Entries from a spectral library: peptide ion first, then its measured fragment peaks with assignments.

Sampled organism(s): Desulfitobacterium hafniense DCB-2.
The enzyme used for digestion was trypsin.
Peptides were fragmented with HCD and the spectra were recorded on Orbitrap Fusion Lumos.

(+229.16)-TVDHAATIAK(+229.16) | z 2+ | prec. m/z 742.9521
110.072	59	imm. H
175.157	44	?
176.161	59	?
178.255	29	?
188.161	69	?
209.104	58	internal-HA
230.171	481	whole tag
253.095	57	internal-DH
287.193	53	?
303.225	105	a1
313.209	27	?
324.132	41	internal-DHA
331.220	281	b1
341.692	48	?
352.164	35	internal-VDH
363.180	36	?
376.278	261	y1
377.211	38	b5^2
402.294	71	a2
412.279	27	b2-H2O
412.730	29	b6^2
423.201	24	internal-VDHA
430.289	138	b2
447.316	380	y2
454.249	43	b7-H2O^2
473.332	46	?
478.208	36	?
501.291	24	?
527.306	24	b3-H2O
545.317	999	b3
560.401	144	y3
595.287	30	?
654.382	131	a4
661.449	218	y4
682.377	356	b4
720.937	37	?
725.419	75	a5
732.486	335	y5
733.945	102	prec-H2O^2
753.414	280	b5
783.456	35	?
796.456	33	a6
803.524	298	y6
824.452	220	b6
881.470	61	?
897.502	37	a7
907.490	168	b7-H2O
922.573	29	y7-H2O
925.500	145	b7
940.584	361	y7
994.558	24	?
1010.591	27	a8
1020.573	94	b8-H2O
1038.584	103	b8
1055.611	114	y8
1109.622	104	b9
1127.632	31	?
1154.680	66	y9
1255.728	62	?
1308.755	28	?
1309.748	71	?
1326.766	193	?
1327.764	291	?
1330.771	67	?
Conf.: 0.99

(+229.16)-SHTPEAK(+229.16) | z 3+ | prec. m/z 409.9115
100.113	108	?
110.072	903	imm. H
111.056	87	?
116.071	180	?
143.119	128	?
146.082	154	?
158.093	83	?
171.114	99	?
173.130	108	?
173.151	82	?
175.120	370	?
176.161	115	?
178.251	431	?
178.257	96	?
199.109	274	?
213.638	934	?
227.104	190	?
227.636	297	b2^2
229.003	143	?
230.003	167	?
230.172	999	whole tag
240.152	83	?
249.157	740	?
255.157	234	?
263.155	499	?
269.154	99	b3-H2O^2
271.029	85	?
272.030	124	?
273.215	77	?
277.668	114	?
278.160	82	b3^2
289.209	146	a1
290.148	68	?
291.665	247	?
301.209	287	?
303.684	265	?
315.852	87	?
315.882	142	?
317.205	473	b1
334.210	72	?
337.210	91	y4^2
339.237	121	?
360.248	96	?
367.232	250	?
370.232	78	?
376.279	402	y1
384.190	67	?
388.242	499	?
401.217	106	?
426.270	384	a2
436.254	90	b2-H2O
447.316	897	y2
454.265	639	b2
498.235	61	?
511.287	184	?
515.261	180	?
527.319	121	a3
533.271	79	?
555.314	100	b3
558.349	202	y3-H2O
576.360	728	y3
582.324	175	?
673.413	248	y4
685.366	76	?
Conf.: 0.99

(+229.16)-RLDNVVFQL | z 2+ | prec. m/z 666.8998
101.071	92	imm. Q
120.081	744	imm. F
132.102	52	y1
143.118	59	?
165.103	174	?
175.120	166	?
178.248	101	?
178.255	326	?
197.129	135	?
230.171	193	whole tag
242.151	390	y2-H2O
243.135	246	y2-NH3
259.109	57	?
271.704	60	?
276.136	171	internal-FQ
307.696	804	?
350.721	67	?
356.205	67	b4-NH3^2
364.718	582	b4^2
369.247	78	?
382.207	82	?
386.273	69	b1
390.204	52	y3-NH3
400.255	999	?
402.257	51	?
413.761	142	?
414.253	552	b5^2
449.790	341	?
463.787	442	b6^2
494.284	174	?
523.324	56	?
537.322	273	b7^2
542.400	49	?
545.835	96	?
565.322	157	?
587.354	61	?
597.359	171	b3-NH3
601.350	71	b8^2
614.385	292	b3
660.371	52	?
661.374	58	?
678.405	158	?
711.402	297	b4-NH3
728.429	450	b4
762.403	207	?
763.406	231	?
771.440	65	?
782.477	143	?
799.503	647	a5
810.471	220	b5-NH3
826.512	73	?
827.498	442	b5
862.474	61	?
894.473	51	?
895.474	73	?
898.572	501	a6
909.541	140	b6-NH3
926.567	332	b6
932.507	52	?
933.515	95	?
965.510	50	?
966.511	72	?
1045.640	418	a7
1073.636	137	b7
Conf.: 0.99

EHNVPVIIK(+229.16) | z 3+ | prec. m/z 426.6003
110.072	36	imm. H
166.062	14	?
169.135	53	internal-VP-CO
173.151	21	?
186.125	29	internal-NV-CO
186.154	16	?
197.130	32	internal-VP
199.182	44	?
214.120	23	internal-NV
217.613	15	?
221.105	50	?
226.618	27	?
230.172	145	whole tag
248.183	20	?
249.100	153	b2-H2O
250.084	21	?
252.111	45	internal-HN
262.096	42	?
266.127	46	?
267.111	425	b2
275.145	16	?
280.106	41	?
311.174	16	internal-NVP
331.257	29	?
333.170	38	?
334.154	16	?
335.149	23	?
335.244	19	?
345.133	15	?
351.180	40	internal-HNV
359.252	23	y1-NH3
361.165	51	?
363.144	284	b3-H2O
364.128	33	b3-NH3
364.165	16	?
375.276	18	?
376.279	999	y1
379.176	109	?
381.155	689	b3
386.263	18	?
409.150	20	?
417.191	28	?
434.218	138	?
435.202	23	?
444.203	16	?
445.187	15	?
452.229	120	a4
462.213	182	b4-H2O
476.229	38	?
478.208	36	?
480.224	469	b4
488.361	16	?
489.364	874	y2
508.219	16	?
534.272	13	?
549.283	23	a5
559.267	13	b5-H2O
560.251	20	b5-NH3
577.278	101	b5
602.449	248	y3
648.352	18	a6
658.336	13	b6-H2O
676.347	62	b6
701.518	16	y4
Conf.: 0.99

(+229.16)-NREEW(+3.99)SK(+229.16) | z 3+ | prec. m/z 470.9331
102.055	201	imm. E
110.072	145	?
112.088	82	imm. R-NH3
116.071	63	?
146.061	422	?
158.093	78	?
173.150	81	?
174.056	327	?
175.120	289	?
176.161	78	?
178.249	142	?
178.256	152	?
191.082	66	?
230.171	999	whole tag
230.178	72	?
239.115	162	?
247.198	94	?
250.662	146	b2^2
271.662	67	?
301.186	189	?
315.261	72	?
322.189	94	?
343.256	171	?
344.215	189	b1
358.230	135	?
361.242	108	?
365.708	170	?
376.278	773	y1
379.705	77	b4^2
385.174	61	?
388.219	346	?
400.278	89	?
439.243	257	?
443.320	93	?
455.296	77	?
458.296	121	?
463.310	686	y2
475.347	431	?
483.291	276	b2-NH3
527.265	260	?
584.339	103	?
591.814	86	?
612.333	281	b3-NH3
617.304	61	?
618.821	141	?
620.824	85	?
623.281	117	?
626.831	147	?
627.332	412	?
627.833	438	?
631.435	65	?
636.358	140	y3-NH3
653.385	171	y3
741.377	114	b4-NH3
758.403	280	b4
775.431	80	?
782.427	73	y4
783.428	94	?
1078.505	93	?
1094.526	101	?
1095.529	140	?
1096.527	223	?
1101.550	90	?
1102.538	81	?
Conf.: 0.90